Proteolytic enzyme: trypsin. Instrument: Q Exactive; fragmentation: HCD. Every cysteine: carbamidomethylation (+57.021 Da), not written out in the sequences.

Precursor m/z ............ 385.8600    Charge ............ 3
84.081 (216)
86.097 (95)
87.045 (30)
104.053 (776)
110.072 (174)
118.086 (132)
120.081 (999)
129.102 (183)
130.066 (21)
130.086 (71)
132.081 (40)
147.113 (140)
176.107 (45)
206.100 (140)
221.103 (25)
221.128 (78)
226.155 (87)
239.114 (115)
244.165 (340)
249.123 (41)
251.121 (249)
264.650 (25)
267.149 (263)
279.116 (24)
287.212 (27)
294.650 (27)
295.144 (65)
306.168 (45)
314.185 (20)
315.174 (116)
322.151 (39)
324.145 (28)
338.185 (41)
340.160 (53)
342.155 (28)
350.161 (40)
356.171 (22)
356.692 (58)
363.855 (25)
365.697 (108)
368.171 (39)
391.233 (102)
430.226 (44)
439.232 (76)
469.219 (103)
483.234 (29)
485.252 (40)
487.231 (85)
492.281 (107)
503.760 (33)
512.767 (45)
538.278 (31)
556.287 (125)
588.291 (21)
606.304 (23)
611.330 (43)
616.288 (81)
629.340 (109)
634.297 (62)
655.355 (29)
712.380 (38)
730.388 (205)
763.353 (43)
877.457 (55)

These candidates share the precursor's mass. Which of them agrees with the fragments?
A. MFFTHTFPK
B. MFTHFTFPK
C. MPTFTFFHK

It's A: MFFTHTFPK. The number of matched b and y ions is 12 for A, 8 for B and 2 for C.

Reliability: 0.99
Identified fragments:
120.081	imm(F)
104.053	imm(M)
244.165	y2
267.149	int. FF-CO
251.121	a2
84.081	imm(K-NH3)
730.388	y6
129.102	y1-H2O
110.072	imm(H)
147.113	y1
315.174	y5^2
239.114	int. TH
629.340	y5
365.697	y6^2
492.281	y4
391.233	y3
226.155	y2-H2O
487.231	int. FTHT
221.128	int. FT-CO
439.232	y7^2
130.086	y1-NH3
295.144	int. FF
356.692	y6-H2O^2
877.457	y7
340.160	int. THT
512.767	y8^2
306.168	y5-H2O^2
430.226	y7-H2O^2
611.330	y5-H2O
249.123	int. FT
322.151	int. THT-H2O
712.380	y6-H2O
503.760	y8-H2O^2
483.234	int. HTFP
221.103	int. TH-H2O
279.116	b2